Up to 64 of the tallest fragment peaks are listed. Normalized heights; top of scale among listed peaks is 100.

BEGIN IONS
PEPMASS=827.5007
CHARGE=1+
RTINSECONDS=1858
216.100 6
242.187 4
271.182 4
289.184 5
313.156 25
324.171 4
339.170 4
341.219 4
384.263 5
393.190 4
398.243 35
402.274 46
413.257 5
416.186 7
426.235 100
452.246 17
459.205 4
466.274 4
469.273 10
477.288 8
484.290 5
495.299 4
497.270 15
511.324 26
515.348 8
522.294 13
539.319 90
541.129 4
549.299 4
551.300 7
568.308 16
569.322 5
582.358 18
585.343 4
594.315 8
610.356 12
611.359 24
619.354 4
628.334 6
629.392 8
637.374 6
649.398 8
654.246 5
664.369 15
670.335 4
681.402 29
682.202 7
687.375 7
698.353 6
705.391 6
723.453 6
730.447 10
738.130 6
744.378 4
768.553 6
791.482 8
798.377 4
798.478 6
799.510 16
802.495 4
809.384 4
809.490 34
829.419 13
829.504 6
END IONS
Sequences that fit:
  PTNIIAAK (confidence 80%)
  TNPIIAKA (confidence 20%)
More than one peptide fits the precursor and some of the fragments.
Neutral mass: 826.493 Da
Interpreted peaks for the first candidate:
426.235,b4
539.319,b5
402.274,y4
398.243,a4
809.490,parent-H2O
681.402,b7
511.324,a5
313.156,b3
582.358,a6
664.369,b7-NH3
522.294,b5-NH3
610.356,b6
730.447,y7
629.392,y6
515.348,y5
216.100,TN internal
384.263,y4-H2O
289.184,y3
341.219,NII internal

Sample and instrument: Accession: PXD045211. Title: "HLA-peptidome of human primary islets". Source organism: Homo sapiens. Sample details: material: pancreatic islets; clinical group: non-diabetic donor; treatment: none (untreated); extract: HLA class I-bound peptides (W6/32 immunoprecipitation). Protease treatment was omitted before the peptides were measured. MS instrument: timsTOF SCP.